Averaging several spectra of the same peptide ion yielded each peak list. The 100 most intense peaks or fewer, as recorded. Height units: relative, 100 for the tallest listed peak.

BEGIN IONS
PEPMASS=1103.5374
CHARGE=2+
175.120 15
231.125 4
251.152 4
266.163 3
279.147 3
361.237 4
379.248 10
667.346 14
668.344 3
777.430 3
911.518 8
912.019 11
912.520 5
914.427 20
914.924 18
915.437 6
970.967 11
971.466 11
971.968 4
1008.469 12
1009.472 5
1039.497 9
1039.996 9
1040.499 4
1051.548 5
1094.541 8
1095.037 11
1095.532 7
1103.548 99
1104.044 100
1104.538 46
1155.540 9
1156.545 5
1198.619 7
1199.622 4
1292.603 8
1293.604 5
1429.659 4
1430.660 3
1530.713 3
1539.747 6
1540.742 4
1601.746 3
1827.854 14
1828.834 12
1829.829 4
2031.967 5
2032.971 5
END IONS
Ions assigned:
mz,ion
175.120,y1
667.346,y5
1008.469,y8
1155.540,y9
1292.603,y10
1429.659,y11
1530.713,y12
1601.746,y13
1827.854,y15
914.427,y15^2
970.967,y16^2
1039.497,y17^2
266.163,b2
379.248,b3
777.430,b7
1051.548,b9
1198.619,b10
1539.747,b13
2031.967,b17
361.237,b3-H2O
1094.541,precursor-H2O^2
1103.548,precursor^2
251.152,HL internal
668.344,y5 iso1
914.924,y15^2 iso1
915.437,y15^2 iso2
971.466,y16^2 iso1
971.968,y16^2 iso2
1009.472,y8 iso1
1039.996,y17^2 iso1
1040.499,y17^2 iso2
1095.037,precursor-H2O^2 iso1
1095.532,precursor-H2O^2 iso2
1104.044,precursor^2 iso1
1104.538,precursor^2 iso2
1156.545,y9 iso1
1199.622,b10 iso1
1293.604,y10 iso1
1430.660,y11 iso1
1540.742,b13 iso1
1828.834,y15 iso1
1829.829,y15 iso2
2032.971,b17 iso1
Ranked matches:
1) KHLPEATHHFPEDYITDR: 0.99
Modifications: none; Chemical formula: C99H144N28O30; Monoisotopic mass: 2205.0603 Da; Residues whose order the peaks leave open: P4-E5, P11-D13, Y14-D17

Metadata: Sample source (organism): Escherichia coli. These are HCD spectra.